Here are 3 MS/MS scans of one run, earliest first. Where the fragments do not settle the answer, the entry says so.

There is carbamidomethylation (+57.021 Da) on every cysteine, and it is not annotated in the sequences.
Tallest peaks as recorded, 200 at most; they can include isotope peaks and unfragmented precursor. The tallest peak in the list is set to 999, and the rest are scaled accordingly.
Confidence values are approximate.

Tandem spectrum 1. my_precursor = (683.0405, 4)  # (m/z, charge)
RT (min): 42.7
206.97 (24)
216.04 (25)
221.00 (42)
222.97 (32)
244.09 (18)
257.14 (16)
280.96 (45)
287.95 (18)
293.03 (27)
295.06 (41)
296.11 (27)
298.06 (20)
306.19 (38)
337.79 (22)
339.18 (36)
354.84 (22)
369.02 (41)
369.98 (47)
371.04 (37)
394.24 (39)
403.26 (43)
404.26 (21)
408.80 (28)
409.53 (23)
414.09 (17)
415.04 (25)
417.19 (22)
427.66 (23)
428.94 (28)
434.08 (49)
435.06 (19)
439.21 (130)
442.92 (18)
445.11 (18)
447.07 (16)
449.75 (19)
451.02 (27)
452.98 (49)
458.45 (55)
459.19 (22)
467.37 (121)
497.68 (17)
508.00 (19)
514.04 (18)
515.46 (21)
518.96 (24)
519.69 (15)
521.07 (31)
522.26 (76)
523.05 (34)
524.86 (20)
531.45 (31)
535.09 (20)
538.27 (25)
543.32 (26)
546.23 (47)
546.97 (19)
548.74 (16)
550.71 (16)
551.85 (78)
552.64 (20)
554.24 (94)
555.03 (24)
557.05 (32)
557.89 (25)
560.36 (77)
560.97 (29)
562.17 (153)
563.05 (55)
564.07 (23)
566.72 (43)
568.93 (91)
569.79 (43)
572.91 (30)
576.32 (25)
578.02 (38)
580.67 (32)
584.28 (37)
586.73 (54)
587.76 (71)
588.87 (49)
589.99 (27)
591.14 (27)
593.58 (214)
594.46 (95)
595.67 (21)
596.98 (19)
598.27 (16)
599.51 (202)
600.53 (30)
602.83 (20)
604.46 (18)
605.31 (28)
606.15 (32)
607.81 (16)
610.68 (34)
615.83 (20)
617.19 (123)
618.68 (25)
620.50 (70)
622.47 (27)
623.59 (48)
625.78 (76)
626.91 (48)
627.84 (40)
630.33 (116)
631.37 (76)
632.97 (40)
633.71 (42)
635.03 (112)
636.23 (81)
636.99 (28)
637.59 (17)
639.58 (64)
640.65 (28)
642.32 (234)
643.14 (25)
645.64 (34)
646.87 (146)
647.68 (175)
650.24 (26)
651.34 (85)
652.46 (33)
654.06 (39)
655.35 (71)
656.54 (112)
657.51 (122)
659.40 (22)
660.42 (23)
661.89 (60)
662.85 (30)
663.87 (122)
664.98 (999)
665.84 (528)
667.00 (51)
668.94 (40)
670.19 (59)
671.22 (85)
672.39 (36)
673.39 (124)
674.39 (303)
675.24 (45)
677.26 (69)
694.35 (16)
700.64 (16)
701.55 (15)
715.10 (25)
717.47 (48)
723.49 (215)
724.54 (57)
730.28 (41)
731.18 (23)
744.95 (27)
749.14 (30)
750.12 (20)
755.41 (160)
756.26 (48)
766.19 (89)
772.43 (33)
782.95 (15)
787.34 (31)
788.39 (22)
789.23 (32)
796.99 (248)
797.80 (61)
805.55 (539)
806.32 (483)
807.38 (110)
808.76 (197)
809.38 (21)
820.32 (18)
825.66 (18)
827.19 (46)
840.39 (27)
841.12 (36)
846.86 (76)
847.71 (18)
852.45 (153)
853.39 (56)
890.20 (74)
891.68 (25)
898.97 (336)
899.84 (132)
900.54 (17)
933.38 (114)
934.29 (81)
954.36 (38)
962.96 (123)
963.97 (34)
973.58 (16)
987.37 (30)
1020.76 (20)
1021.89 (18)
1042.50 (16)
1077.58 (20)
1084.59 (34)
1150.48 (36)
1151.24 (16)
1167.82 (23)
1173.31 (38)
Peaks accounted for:
434.08	y3 +QMR
562.17	y4 +Q
677.26	y5 +D
933.38	y7 +QQ
467.37	y7(2+)
1150.48	b10
755.41	b13(2+) +DDE
898.97	b15(2+) +TW
962.96	b16(2+) +Q
642.32	b16(3+)
766.19	b19(3+) +QDQ
808.76	b20(3+) +Q
852.45	b21(3+) +M
673.39	b6-H2O
674.39	b6-NH3
796.99	b14-H2O(2+)
805.55	y6 or b14(2+)
435.06	y3+i
563.05	y4+i
675.24	b6-NH3+i
934.29	y7+i
Proposed peptides: {"SPQHKIDNDDDDETWQQDQQMR": 0.99}
Modified residues: none | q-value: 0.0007 | Residues whose order the peaks leave open: S1-D10, D11-E13, T14-W15

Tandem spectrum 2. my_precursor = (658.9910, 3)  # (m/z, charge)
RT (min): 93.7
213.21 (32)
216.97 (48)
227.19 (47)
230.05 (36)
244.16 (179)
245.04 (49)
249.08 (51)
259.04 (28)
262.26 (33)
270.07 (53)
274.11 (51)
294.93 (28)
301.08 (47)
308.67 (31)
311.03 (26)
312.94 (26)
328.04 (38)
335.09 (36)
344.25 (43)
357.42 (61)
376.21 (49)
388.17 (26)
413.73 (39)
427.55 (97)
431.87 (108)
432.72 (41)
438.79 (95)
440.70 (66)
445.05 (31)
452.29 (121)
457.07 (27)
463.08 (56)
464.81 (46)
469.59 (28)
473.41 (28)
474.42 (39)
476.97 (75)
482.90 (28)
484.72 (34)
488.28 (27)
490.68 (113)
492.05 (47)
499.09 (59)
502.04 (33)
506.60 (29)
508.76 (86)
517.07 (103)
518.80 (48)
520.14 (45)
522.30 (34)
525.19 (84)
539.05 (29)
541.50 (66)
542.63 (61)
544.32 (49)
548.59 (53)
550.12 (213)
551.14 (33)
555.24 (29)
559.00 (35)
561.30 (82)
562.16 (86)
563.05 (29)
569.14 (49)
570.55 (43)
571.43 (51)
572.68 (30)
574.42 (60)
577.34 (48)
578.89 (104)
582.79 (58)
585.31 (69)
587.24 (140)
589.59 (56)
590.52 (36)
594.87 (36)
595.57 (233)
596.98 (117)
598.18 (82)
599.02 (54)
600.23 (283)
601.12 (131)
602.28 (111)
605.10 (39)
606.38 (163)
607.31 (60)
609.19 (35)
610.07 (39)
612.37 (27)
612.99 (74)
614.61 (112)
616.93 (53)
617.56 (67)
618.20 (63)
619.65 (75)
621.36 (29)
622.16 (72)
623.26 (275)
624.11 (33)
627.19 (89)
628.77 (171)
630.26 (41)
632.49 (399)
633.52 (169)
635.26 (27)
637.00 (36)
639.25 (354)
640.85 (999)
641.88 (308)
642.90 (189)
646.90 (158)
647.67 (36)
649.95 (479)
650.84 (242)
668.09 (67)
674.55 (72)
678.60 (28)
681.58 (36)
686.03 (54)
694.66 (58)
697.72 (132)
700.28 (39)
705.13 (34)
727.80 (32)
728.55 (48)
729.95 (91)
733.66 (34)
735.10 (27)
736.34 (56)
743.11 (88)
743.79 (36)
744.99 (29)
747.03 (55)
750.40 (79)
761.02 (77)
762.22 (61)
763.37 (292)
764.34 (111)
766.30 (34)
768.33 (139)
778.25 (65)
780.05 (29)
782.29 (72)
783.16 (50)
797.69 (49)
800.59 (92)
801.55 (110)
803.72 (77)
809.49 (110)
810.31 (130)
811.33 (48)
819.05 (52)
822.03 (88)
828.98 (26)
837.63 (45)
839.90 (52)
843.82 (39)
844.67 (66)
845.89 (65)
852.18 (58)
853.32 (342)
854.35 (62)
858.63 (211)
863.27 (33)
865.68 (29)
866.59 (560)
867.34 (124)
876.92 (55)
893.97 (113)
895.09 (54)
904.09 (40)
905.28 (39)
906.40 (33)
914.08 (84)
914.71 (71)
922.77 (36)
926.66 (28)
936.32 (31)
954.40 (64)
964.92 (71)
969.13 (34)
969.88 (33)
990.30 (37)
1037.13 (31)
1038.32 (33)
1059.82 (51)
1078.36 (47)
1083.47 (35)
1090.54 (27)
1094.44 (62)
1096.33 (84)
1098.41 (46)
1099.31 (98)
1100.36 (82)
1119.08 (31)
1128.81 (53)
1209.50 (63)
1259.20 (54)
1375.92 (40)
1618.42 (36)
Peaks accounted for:
244.16	y2 +PK
600.23	y5 +NEL
763.37	y6 +Y
438.79	y7(2+) +L
778.25	b7
936.32	b9 +TG
1099.31	b10 +Y
550.12	b10(2+)
810.31	b14(2+)
866.59	b15(2+) +L
601.12	y5+i
764.34	y6+i
1100.36	b10+i
Proposed peptides: {"MNANSFITGYLYNELPK": 0.45, "MNANSFITGYLYNEIPK": 0.45}
The I/L forms fit the peaks equally well.

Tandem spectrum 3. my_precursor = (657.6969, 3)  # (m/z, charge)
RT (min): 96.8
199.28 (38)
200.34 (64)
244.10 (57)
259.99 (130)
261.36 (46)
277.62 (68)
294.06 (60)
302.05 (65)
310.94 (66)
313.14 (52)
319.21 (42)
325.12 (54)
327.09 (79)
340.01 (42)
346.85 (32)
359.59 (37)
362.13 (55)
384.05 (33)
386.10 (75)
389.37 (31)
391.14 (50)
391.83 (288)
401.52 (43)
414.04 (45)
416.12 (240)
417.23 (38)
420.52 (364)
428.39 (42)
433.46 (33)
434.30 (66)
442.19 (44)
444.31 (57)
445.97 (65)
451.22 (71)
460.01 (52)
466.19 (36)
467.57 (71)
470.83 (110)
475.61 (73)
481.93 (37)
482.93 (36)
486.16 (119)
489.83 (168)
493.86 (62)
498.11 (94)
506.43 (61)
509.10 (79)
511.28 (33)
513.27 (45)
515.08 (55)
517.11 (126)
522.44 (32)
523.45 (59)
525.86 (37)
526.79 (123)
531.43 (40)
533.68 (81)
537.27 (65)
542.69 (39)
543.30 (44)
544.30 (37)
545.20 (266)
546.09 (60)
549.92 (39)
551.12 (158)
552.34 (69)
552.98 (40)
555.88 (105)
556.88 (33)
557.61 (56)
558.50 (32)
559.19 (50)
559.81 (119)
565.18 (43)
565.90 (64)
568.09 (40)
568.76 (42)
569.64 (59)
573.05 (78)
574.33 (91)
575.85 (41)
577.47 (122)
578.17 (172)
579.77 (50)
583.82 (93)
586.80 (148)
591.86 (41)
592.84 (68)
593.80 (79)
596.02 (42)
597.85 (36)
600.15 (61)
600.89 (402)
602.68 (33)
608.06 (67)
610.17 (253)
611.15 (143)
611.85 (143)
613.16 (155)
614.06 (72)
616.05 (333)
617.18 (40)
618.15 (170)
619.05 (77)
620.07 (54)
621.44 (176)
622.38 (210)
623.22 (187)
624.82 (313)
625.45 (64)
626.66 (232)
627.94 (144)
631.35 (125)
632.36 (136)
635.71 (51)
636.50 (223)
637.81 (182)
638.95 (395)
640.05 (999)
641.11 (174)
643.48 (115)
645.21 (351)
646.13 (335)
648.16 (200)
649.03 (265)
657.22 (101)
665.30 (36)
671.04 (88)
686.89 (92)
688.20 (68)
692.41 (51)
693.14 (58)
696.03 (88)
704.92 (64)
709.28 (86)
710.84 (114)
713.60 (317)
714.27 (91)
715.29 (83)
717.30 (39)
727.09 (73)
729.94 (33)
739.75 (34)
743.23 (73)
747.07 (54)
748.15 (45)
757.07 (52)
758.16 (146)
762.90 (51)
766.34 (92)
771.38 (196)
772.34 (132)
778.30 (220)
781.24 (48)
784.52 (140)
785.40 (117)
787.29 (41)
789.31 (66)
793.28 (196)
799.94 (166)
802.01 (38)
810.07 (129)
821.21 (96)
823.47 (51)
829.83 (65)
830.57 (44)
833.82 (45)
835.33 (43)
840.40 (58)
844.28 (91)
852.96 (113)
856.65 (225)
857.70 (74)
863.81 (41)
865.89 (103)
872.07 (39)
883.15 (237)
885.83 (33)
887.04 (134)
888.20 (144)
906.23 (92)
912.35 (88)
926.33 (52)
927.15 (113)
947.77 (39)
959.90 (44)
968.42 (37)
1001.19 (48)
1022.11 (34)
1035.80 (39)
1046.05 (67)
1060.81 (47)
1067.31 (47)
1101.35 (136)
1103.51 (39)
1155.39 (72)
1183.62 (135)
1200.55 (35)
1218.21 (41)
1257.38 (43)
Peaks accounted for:
259.99	y2 +IK
416.12	y4 +GV
545.20	y5 +E
771.38	y7 +LL
671.04	y13(2+)
887.04	y17(2+)
631.35	b6
688.20	b7 +G
1101.35	b11
551.12	b11(2+)
1200.55	b12 +V
600.89	b12(2+)
713.60	b14(2+) +LL
778.30	b15(2+) +E
856.65	b17(2+) +GV
613.16	b6-H2O
417.23	y4+i
546.09	y5+i
614.06	b6-H2O+i
Proposed peptides: {"VVSTPFGNPSDVLLEGVIK": 0.99}
Modified residues: none | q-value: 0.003 | Residues whose order the peaks leave open: S3-F6, N8-D11, G16-V17, I18-K19

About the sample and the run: The sample was sourced from Pieris rapae rapae. Conditions of this sample: health: wild-caught adult male. Protease: trypsin. Acquired on Orbitrap Fusion Lumos with CID. Expect fragment mass errors of up to 0.5 m/z.